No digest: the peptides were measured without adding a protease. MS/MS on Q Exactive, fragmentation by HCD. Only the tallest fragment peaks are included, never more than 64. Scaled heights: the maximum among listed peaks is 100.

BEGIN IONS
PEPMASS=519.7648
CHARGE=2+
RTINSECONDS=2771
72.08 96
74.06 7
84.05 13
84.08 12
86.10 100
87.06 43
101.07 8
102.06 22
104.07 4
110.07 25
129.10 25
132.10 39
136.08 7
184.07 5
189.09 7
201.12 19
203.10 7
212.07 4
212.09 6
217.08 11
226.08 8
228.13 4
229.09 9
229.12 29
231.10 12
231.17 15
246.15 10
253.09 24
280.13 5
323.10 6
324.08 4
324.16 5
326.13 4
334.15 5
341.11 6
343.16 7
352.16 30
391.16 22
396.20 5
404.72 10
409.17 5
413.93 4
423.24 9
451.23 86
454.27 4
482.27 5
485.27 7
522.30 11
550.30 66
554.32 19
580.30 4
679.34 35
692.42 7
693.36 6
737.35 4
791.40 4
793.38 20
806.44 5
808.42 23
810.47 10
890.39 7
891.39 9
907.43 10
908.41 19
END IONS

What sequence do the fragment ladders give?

The neutral mass of the precursor (m/z 519.7648, 2+) is 1037.515 Da.

b series, read from the N-terminus, starting from a proton (1.007):
b2 253.09: +252.08 = a mass that would fit D + H
b3 352.16: +99.07 = V
b4 451.23: +99.07 = V
b5 550.30: +99.07 = V
b6 679.34: +129.04 = E
b7 793.38: +114.04 = N
b8 907.43: +114.05 = N
Subtracting water and the last b ion from MH+: 113.08 = L/I

Sequence with mass gaps: [252.08]VVVENNL. L is written for L/I.

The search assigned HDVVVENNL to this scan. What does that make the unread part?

HD accounts for the 252.08 gap (calc. 252.086).
Its calculated mass is 1037.514 Da, and the precursor gives 1037.515.

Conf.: 99%
Fragment ions: 72.08 immonium V | 84.05 immonium E-H2O | 86.10 immonium L/I | 87.06 immonium N | 102.06 immonium E | 110.07 immonium H | 132.10 y1 | 228.13 y2-H2O | 229.09 internal NN | 229.12 y2-NH3 | 246.15 y2 | 253.09 b2 | 334.15 b3-H2O | 343.16 y3-NH3 | 352.16 b3 | 423.24 a4 | 451.23 b4 | 522.30 a5 | 550.30 b5 | 679.34 b6 | 793.38 b7 | 890.39 b8-NH3 | 907.43 b8